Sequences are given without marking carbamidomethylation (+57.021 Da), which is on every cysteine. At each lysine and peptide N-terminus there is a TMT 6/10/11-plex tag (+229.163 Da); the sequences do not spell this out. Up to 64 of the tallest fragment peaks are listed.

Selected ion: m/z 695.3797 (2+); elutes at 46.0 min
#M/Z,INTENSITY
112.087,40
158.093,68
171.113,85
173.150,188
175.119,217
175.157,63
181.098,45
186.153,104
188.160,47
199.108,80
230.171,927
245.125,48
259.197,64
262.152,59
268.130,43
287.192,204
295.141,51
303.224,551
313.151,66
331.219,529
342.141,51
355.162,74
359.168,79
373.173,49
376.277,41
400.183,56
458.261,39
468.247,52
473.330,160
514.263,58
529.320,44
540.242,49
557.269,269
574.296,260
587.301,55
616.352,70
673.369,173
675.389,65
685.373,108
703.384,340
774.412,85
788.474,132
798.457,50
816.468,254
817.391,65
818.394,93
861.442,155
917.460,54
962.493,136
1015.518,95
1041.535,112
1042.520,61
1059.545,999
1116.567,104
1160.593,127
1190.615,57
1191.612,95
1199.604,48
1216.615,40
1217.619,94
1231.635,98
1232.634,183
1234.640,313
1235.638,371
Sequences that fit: {"TPTSSLPTNSR": "99%"}
Mods: only the fixed ones
Formula: C55[13C]4H101N16[15N]O21
Theoretical neutral mass: 1388.7462 Da
Cleavages seen: 8 of 10
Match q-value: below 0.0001
Protein: Su(Var)2-HP2, isoform A (Su(var)2-HP2, A1Z9S6)
Protein positions: 1626-1636
Measured neutral mass: 1388.745 Da
Peak annotations:
175.119 y1
262.152 y2
574.296 y5
774.412 y7
861.442 y8
962.493 y9
1059.545 y10
331.219 b1
529.320 b3
616.352 b4
703.384 b5
816.468 b6
158.093 y1-NH3
245.125 y2-NH3
359.168 y3-NH3
557.269 y5-NH3
1041.535 y10-H2O
1042.520 y10-NH3
685.373 b5-H2O
798.457 b6-H2O
303.224 a1
675.389 a5
788.474 a6
171.113 internal PT-CO
181.098 internal PT-H2O
199.108 internal PT
295.141 internal PTN-H2O
313.151 internal PTN
373.173 internal PTSS
400.183 internal PTNS
112.087 immonium R-NH3
230.171 tag ion

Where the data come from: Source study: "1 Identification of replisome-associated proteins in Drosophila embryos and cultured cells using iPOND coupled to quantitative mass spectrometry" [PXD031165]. The sample was taken from Drosophila melanogaster. The sample: extract: iPOND streptavidin pull-down of EdU-labelled nascent chromatin; multiplexed conditions: EdU pulse and thymidine chase replicates. Digestion of the proteins employed trypsin. Spectra were acquired by HCD fragmentation.